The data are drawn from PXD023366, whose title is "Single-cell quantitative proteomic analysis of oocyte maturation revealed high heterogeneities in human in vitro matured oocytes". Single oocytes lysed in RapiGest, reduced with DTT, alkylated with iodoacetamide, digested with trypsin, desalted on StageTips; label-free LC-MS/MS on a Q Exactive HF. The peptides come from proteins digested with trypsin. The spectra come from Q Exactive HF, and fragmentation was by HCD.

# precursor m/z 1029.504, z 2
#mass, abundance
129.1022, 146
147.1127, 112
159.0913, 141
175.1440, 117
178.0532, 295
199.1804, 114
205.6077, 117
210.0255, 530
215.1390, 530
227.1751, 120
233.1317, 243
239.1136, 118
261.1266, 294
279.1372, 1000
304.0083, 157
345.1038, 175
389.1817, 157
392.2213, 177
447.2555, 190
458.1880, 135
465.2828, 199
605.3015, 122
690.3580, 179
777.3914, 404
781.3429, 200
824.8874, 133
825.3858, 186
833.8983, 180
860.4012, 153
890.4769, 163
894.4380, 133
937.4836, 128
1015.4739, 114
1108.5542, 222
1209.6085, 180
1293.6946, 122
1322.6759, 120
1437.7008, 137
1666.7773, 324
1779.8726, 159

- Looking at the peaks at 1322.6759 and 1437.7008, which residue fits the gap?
  Difference 115.0249, in line with aspartate (D) (residue mass 115.0269).

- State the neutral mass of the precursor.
  2056.993 Da, obtained as 2 × (m/z − 1.00728).

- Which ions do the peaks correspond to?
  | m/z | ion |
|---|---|
| 279.1372 | y2 +M[Oxidation]L |
| 392.2213 | y3 +I |
| 227.1751 | b2 +II |
| 465.2828 | b4 +TH |
| 937.4836 | b8 |
| 1108.5542 | b10 +GN |
| 1209.6085 | b11 +T |
| 605.3015 | b11++ |
| 1322.6759 | b12 +L |
| 1437.7008 | b13 +D |
| 1666.7773 | b15 +ND |
| 833.8983 | b15++ |
| 1779.8726 | b16 +I |
| 215.1390 | y2-CH4SO |
| 261.1266 | y2-H2O |
| 824.8874 | b15-H2O++ |
| 825.3858 | b15-NH3++ |
| 199.1804 | a2 |
| 239.1136 | int(TH) |
| 345.1038 | int(DND) |
| 458.1880 | int(LDND) |

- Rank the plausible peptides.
  * IITHPNFNGNTLDNDIM[Oxidation]L, secure